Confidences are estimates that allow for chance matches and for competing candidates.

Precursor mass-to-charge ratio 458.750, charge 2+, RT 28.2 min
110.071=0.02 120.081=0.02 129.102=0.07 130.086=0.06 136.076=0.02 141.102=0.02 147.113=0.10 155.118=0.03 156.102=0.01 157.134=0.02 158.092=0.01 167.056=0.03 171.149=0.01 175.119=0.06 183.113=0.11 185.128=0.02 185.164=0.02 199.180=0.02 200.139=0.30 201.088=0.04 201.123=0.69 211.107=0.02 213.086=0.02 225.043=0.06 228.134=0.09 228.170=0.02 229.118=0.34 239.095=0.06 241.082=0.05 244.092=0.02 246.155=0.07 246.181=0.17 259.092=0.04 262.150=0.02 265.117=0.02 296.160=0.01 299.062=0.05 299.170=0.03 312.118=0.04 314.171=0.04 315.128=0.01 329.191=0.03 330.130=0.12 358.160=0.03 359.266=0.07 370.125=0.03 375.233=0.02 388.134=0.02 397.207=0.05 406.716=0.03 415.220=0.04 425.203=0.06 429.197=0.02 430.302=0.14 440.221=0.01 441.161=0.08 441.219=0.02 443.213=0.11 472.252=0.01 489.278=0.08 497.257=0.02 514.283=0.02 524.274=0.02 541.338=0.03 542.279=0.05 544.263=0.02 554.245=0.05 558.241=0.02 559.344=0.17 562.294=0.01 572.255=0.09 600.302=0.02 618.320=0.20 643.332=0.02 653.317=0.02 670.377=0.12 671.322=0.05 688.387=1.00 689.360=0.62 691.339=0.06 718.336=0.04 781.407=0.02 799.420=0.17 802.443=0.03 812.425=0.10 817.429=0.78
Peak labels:
147.113: y1 +K
246.181: y2 +V
359.266: y3 +L
430.302: y4 +A
559.344: y5 +E
688.387: y6 +E
817.429: y7 +E
229.118: b2 +VE
358.160: b3 +E
558.241: b5 +EA
671.322: b6 +L
129.102: y1-H2O
130.086: y1-NH3
228.170: y2-H2O
541.338: y5-H2O
670.377: y6-H2O
799.420: y7-H2O
211.107: b2-H2O
653.317: b6-H2O
201.123: a2
643.332: a6
157.134: internal-AL-CO
185.128: internal-AL
201.088: internal-EA
241.082: internal-EE-H2O
259.092: internal-EE
296.160: internal-EAL-H2O
312.118: internal-EEA-H2O
314.171: internal-EAL
330.130: internal-EEA
370.125: internal-EEE-H2O
388.134: internal-EEE
443.213: internal-EEAL
Interpretation: VEEEALVK (90%)
Elemental formula: C40H69N9O15 | Calculated monoisotopic mass: 915.4913 Da | Bonds covered: 7 of 7 | Protein match: Kelch-like protein 2 (KLHL2, O95198) | Observed mass: 915.485 Da

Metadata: organism=Homo sapiens. The peptides come from proteins digested with trypsin. Fragmentation by HCD.